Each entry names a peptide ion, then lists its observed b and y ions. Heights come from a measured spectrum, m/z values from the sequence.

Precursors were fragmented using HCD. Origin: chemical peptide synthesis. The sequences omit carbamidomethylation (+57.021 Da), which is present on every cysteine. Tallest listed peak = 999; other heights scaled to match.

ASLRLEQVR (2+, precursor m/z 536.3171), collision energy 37
159.076,180 b2
175.119,999 y1
271.176,20 b5^2+
274.187,120 y2
335.698,50 b6^2+
399.727,70 b7^2+
400.741,90 y6^2+
402.246,350 y3
428.262,240 b4
457.283,140 y7^2+
500.799,70 y8^2+
531.289,480 y4
541.346,70 b5
644.373,949 y5
670.388,509 b6
798.447,709 b7
897.515,280 b8

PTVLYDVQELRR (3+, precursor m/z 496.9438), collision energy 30
175.119,50 y1
199.108,150 b2
298.176,60 b3
400.741,270 y6^2+
458.254,50 y7^2+
539.786,240 y8^2+
596.328,470 y9^2+
645.862,859 y10^2+
696.386,999 y11^2+

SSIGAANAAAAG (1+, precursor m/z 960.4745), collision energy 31
345.177,280 b4
416.214,370 b5
487.251,490 b6
672.331,999 b8
743.368,410 b9
814.405,360 b10

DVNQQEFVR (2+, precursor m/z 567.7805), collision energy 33
175.119,522 y1
215.103,454 b2
274.187,272 y2
329.146,136 b3
421.256,454 y3
457.204,68 b4
460.733,68 y7^2+
550.298,636 y4
585.263,23 b5
678.357,885 y5
806.416,477 y6
920.458,999 y7